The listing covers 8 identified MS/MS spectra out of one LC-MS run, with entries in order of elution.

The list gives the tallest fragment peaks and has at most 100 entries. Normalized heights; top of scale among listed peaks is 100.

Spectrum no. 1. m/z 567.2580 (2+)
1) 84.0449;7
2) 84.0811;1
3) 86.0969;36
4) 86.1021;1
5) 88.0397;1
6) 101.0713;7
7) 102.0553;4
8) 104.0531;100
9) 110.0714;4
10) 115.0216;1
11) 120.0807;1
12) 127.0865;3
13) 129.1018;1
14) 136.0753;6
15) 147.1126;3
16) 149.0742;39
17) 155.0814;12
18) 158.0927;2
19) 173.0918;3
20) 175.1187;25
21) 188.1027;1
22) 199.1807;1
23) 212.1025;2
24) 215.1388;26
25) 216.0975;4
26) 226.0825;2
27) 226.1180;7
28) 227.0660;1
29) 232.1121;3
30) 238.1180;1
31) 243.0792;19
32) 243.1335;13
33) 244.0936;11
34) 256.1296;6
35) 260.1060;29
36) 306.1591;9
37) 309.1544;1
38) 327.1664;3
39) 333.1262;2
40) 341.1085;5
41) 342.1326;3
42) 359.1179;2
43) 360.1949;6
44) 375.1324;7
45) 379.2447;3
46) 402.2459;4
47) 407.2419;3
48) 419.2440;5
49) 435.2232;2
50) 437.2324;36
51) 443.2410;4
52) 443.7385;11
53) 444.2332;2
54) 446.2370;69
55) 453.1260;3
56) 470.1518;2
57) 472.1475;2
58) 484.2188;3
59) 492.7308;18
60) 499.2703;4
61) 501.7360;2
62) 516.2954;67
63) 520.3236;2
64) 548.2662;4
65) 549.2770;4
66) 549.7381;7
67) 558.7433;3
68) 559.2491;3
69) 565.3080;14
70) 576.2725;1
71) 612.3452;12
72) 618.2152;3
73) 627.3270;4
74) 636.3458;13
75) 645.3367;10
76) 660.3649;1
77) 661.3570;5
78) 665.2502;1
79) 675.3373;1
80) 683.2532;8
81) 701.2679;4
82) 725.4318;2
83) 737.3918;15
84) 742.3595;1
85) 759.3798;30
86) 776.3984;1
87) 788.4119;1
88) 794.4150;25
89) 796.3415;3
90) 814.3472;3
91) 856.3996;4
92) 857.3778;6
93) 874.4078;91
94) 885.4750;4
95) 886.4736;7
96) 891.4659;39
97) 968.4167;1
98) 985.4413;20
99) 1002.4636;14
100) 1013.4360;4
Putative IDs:
- MQDNEPLMR (0.99)
Molecular formula: C45H76N14O16S2; Intensity explained: 54%; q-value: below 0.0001
Annotated peaks:
84.0449	immonium E-18
86.0969	immonium L/I
88.0397	immonium D
101.0713	immonium Q
102.0553	immonium E
104.0531	immonium M
158.0927	y_1-17
175.1187	y_1
216.0975	internal-QD-28
232.1121	a_2
243.0792	b_2-17
244.0936	internal-QD
260.1060	b_2
306.1591	y_2
341.1085	internal-DNE-18
359.1179	internal-DNE
375.1324	b_3
419.2440	y_3
472.1475	b_4-17
492.7308	y_8-18^2
499.2703	y_4-17
501.7360	y_8^2
516.2954	y_4
558.7433	precursor-17^2
559.2491	precursor-17^2+i
618.2152	b_5
627.3270	y_5-18
645.3367	y_5
742.3595	y_6-17
759.3798	y_6
856.3996	y_7-18
857.3778	y_7-17
874.4078	y_7
985.4413	y_8-17
1002.4636	y_8
Probable second peptide in the scan: HGTC[Carbamidomethyl]GTSIPQLSNQAK (3+), giving y_1 147.1126, y_6 660.3649, b_7 701.2679, b_8 814.3472, y_8 885.4750

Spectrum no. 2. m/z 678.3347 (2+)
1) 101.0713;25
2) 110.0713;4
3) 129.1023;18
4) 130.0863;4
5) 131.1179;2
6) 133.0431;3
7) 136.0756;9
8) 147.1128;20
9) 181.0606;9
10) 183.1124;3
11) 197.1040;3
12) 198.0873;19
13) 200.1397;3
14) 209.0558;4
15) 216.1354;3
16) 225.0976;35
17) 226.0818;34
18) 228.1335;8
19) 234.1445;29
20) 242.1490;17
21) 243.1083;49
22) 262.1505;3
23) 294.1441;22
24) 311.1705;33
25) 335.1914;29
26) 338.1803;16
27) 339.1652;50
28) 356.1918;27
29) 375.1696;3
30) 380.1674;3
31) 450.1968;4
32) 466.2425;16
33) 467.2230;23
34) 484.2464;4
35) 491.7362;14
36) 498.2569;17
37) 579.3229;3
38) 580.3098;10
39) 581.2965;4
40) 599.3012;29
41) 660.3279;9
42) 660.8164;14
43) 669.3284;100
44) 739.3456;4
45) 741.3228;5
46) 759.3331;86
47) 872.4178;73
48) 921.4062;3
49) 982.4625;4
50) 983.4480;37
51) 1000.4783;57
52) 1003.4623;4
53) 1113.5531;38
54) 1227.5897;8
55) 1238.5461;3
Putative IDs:
- QNIQIC[Carbamidomethyl]TYTSK (0.99)
Molecular formula: C57H94N16O20S; Intensity explained: 87%; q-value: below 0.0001
Annotated peaks:
101.0713	a_1
129.1023	y_1-18
130.0863	y_1-17
133.0431	immonium C(cam)
136.0756	immonium Y
147.1128	y_1
200.1397	internal-NI-28
216.1354	y_2-18
225.0976	b_2-18
226.0818	b_2-17
228.1335	internal-NI
234.1445	y_2
242.1490	internal-IQ
243.1083	b_2
335.1914	y_3
338.1803	b_3-18
339.1652	b_3-17
356.1918	b_3
375.1696	internal-IC[Carbamidomethyl]T
380.1674	y_6^2
466.2425	b_4-18
467.2230	b_4-17
484.2464	b_4
491.7362	y_8-18^2
498.2569	y_4
579.3229	b_5-18
580.3098	b_5-17
581.2965	y_5-18
599.3012	y_5
669.3284	precursor-18^2
739.3456	b_6-18
741.3228	y_6-18
759.3331	y_6
872.4178	y_7
982.4625	y_8-18
983.4480	y_8-17
1000.4783	y_8
1003.4623	b_8-18
1113.5531	y_9
1227.5897	y_10

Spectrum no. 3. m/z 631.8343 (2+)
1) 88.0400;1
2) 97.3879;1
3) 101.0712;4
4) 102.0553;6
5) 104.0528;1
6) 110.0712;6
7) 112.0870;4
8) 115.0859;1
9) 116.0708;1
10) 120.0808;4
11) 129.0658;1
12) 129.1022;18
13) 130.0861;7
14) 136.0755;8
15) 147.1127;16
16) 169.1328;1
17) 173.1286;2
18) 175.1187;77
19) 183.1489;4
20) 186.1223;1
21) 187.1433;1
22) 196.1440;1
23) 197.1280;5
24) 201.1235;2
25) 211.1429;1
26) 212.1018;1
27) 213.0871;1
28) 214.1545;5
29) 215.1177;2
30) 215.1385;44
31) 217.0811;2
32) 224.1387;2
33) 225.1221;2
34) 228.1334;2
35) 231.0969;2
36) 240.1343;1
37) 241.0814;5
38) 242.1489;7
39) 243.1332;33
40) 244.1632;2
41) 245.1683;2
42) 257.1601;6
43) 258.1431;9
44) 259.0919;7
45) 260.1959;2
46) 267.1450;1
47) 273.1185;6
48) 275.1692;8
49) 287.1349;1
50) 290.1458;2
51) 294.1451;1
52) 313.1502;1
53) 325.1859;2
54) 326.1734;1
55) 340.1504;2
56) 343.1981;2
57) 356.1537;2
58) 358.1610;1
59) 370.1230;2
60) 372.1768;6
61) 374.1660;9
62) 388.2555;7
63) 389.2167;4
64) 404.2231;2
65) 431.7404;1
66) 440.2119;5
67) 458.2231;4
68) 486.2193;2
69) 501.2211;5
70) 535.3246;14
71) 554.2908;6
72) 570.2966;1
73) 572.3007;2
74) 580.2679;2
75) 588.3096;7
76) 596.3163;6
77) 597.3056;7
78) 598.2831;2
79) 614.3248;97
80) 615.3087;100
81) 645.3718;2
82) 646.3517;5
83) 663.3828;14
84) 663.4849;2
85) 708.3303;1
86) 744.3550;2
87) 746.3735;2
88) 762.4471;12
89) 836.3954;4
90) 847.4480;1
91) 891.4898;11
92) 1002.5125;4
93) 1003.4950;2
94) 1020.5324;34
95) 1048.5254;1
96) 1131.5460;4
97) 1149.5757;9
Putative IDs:
- IEEEVQFIQK (0.99)
Molecular formula: C57H91N13O19; Intensity explained: 39%; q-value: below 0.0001
Annotated peaks:
101.0712	immonium Q
102.0553	immonium E
120.0808	immonium F
129.1022	y_1-18
130.0861	y_1-17
147.1127	y_1
215.1385	a_2
225.1221	b_2-18
243.1332	b_2
257.1601	y_2-18
258.1431	y_2-17
275.1692	y_2
340.1504	internal-EEV-18
358.1610	internal-EEV
372.1768	b_3
388.2555	y_3
389.2167	internal-QFI
486.2193	internal-EEVQ
501.2211	b_4
535.3246	y_4
646.3517	y_5-17
663.3828	y_5
762.4471	y_6
891.4898	y_7
1002.5125	y_8-18
1003.4950	y_8-17
1020.5324	y_8
1149.5757	y_9

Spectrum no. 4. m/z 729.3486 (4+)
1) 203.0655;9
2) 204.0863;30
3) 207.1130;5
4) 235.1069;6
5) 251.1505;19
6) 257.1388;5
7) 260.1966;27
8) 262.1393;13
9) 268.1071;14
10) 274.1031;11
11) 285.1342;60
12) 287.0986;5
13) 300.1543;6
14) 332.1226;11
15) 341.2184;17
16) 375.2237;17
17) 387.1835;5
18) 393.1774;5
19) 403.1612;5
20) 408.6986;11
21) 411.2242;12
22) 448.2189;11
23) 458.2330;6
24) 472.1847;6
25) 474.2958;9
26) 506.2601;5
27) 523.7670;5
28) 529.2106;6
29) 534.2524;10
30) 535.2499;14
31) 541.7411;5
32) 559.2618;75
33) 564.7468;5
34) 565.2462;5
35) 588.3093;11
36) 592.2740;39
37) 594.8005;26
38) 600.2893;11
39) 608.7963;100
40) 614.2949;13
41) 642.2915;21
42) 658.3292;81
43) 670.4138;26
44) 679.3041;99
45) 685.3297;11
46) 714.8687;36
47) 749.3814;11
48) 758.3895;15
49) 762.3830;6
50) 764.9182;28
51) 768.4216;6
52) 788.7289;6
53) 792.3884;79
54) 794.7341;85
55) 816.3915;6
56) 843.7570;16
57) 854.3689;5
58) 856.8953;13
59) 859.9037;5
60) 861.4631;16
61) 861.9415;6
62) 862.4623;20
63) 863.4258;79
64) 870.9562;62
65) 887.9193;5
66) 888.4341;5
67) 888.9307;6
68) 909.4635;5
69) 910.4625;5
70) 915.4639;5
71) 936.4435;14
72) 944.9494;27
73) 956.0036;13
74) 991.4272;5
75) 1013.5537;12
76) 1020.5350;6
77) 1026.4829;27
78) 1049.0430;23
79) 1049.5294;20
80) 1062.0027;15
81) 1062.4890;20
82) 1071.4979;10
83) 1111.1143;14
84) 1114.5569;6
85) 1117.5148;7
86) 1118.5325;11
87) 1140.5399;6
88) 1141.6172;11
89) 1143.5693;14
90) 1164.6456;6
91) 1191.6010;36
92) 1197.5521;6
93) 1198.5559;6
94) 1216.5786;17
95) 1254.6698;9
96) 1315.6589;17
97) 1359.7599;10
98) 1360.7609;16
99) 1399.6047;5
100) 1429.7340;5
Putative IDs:
- LHGHSHFVSDVVLSSDGNYALSGSWDK (0.99)
Molecular formula: C129H188N36O42; Intensity explained: 52%; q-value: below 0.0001
Annotated peaks:
203.0655	internal-SD
207.1130	internal-YA-28
235.1069	internal-YA
251.1505	b_2
257.1388	internal-HF-28
262.1393	y_2
285.1342	internal-HF
287.0986	internal-DGN
408.6986	b_7^2
448.2189	y_3
458.2330	b_8^2
535.2499	y_4
559.2618	b_10^2
592.2740	y_5
608.7963	b_11^2
658.3292	b_12^2
679.3041	y_6
714.8687	b_13^2
749.3814	b_14-18^2
758.3895	b_14^2
792.3884	y_7
816.3915	b_7
863.4258	y_8
887.9193	b_17^2
915.4639	b_8
936.4435	b_18-17^2
944.9494	b_18^2
1026.4829	y_9
1062.0027	b_20^2
1117.5148	b_10
1118.5325	b_21^2
1140.5399	y_10
1197.5521	y_11
1198.5559	y_11+i
1216.5786	b_11
1315.6589	b_12
1399.6047	y_13

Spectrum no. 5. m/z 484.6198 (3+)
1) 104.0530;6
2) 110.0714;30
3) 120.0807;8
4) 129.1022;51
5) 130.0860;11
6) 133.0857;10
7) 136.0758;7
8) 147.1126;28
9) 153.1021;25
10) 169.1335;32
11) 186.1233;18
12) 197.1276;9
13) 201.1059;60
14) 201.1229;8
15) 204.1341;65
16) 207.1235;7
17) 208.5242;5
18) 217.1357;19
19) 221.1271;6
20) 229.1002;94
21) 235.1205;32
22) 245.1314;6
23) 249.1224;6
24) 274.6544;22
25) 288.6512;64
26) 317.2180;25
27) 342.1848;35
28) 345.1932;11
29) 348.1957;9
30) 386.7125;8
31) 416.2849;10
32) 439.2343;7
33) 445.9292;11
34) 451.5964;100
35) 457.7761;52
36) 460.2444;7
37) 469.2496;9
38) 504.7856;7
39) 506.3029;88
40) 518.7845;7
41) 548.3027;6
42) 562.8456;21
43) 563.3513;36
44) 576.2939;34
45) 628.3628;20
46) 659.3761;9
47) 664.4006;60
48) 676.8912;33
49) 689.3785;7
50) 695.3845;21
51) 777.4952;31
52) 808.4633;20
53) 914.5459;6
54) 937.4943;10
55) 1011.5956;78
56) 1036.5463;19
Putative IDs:
- VPMLPHITFVIGK (0.99)
Molecular formula: C70H114N16O15S; Intensity explained: 81%; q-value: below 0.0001
Annotated peaks:
104.0530	immonium M
110.0714	immonium H
120.0807	immonium F
129.1022	y_1-18
130.0860	y_1-17
147.1126	y_1
169.1335	a_2
186.1233	y_2-18
197.1276	b_2
201.1059	internal-PM-28
204.1341	y_2
207.1235	internal-PH-28
217.1357	internal-ML-28
221.1271	internal-TF-28
229.1002	internal-PM
235.1205	internal-PH
245.1314	internal-ML
249.1224	internal-TF
317.2180	y_3
342.1848	internal-PML
416.2849	y_4
439.2343	internal-PMLP
451.5964	y_12^3
457.7761	y_8^2
506.3029	y_9^2
518.7845	b_9^2
562.8456	y_10^2
563.3513	y_5
576.2939	internal-PMLPH
628.3628	y_11^2
664.4006	y_6
676.8912	y_12^2
689.3785	internal-PMLPHI
695.3845	internal-PHITFV
777.4952	y_7
914.5459	y_8
1011.5956	y_9

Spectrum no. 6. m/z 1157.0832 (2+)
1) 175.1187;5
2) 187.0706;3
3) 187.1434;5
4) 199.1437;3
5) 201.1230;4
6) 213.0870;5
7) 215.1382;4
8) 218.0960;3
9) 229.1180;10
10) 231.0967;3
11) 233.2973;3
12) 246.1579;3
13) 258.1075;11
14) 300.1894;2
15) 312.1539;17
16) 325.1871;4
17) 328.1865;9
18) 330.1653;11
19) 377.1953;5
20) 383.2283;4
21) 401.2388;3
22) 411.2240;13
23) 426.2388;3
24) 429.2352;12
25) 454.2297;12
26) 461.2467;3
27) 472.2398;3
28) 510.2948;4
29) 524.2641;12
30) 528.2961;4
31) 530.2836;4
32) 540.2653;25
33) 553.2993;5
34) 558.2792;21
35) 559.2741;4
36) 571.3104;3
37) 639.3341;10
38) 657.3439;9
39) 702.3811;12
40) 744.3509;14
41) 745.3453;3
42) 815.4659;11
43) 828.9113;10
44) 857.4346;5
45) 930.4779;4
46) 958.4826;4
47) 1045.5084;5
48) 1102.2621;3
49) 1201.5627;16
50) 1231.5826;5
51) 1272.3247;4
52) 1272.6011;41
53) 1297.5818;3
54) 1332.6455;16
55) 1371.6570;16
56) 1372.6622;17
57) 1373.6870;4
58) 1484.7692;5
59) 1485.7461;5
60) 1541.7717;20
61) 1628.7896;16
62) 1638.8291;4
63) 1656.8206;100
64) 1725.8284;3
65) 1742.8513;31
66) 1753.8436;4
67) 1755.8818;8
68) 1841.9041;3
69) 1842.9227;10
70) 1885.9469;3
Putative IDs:
- TIGEAVNSGLVANETLGYFMAR (0.99)
Molecular formula: C101H161N27O33S; Intensity explained: 39%; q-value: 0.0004
Annotated peaks:
175.1187	y_1
187.1434	a_2
215.1382	b_2
246.1579	y_2
258.1075	internal-GEA
377.1953	y_3
454.2297	b_5-18
472.2398	b_5
524.2641	y_4
553.2993	b_6-18
571.3104	b_6
744.3509	y_6
857.4346	y_7
958.4826	y_8
1201.5627	y_10
1272.6011	y_11
1371.6570	y_12
1372.6622	y_12+i
1484.7692	y_13
1541.7717	y_14
1628.7896	y_15
1725.8284	y_16-17
1742.8513	y_16
1841.9041	y_17
Probable second peptide in the scan: ETVVEVPNITWDDIGGLDNVK (2+), giving b_2 231.0967, b_3 330.1653, b_4 429.2352, b_5 558.2792, b_6 657.3439, y_7 702.3811, y_8 815.4659, y_10 1045.5084, y_12 1332.6455, y_15 1656.8206, y_16 1755.8818

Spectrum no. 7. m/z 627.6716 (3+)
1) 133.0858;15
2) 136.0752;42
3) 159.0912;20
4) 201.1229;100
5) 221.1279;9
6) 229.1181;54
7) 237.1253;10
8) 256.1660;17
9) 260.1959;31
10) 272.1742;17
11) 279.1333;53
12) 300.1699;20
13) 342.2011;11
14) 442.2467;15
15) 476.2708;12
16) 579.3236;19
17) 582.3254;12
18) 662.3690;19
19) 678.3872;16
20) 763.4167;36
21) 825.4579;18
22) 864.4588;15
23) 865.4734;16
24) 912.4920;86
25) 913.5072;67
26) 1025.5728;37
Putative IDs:
- AALWILGEYTTSVTDIK (0.90)
Molecular formula: C87H137N19O27; Intensity explained: 27%; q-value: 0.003
Annotated peaks:
136.0752	immonium Y
159.0912	immonium W
256.1660	b_3
260.1959	y_2
442.2467	b_4
476.2708	y_4
662.3690	y_6
763.4167	y_7
864.4588	y_8

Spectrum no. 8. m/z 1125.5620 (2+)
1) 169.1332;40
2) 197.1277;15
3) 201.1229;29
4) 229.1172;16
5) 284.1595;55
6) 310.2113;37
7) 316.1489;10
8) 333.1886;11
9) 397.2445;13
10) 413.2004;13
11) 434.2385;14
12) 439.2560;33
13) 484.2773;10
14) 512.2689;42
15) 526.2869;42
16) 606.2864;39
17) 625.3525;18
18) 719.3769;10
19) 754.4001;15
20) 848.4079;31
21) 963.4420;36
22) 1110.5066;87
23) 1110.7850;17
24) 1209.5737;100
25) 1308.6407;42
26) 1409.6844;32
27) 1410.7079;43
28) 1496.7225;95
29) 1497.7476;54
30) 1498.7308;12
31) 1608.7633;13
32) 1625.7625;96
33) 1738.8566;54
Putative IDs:
- VESPVIESTVVFDELGDTWK (0.99)
Molecular formula: C102H156N22O35; Intensity explained: 87%; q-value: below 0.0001
Annotated peaks:
169.1332	internal-PV-28
197.1277	internal-PV
201.1229	a_2
229.1172	b_2
284.1595	internal-SPV
310.2113	internal-PVI
316.1489	b_3
333.1886	y_2
397.2445	internal-SPVI
413.2004	b_4
434.2385	y_3
439.2560	internal-PVIE
484.2773	a_5
512.2689	b_5
526.2869	internal-PVIES
606.2864	y_5
625.3525	b_6
754.4001	b_7
848.4079	y_7
963.4420	y_8
1110.5066	y_9
1209.5737	y_10
1308.6407	y_11
1409.6844	y_12
1496.7225	y_13
1625.7625	y_14
1738.8566	y_15

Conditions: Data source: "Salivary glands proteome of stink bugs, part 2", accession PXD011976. The sample material stems from Nezara viridula. Peptides were generated by digestion with trypsin. Source instrument: Q Exactive Plus.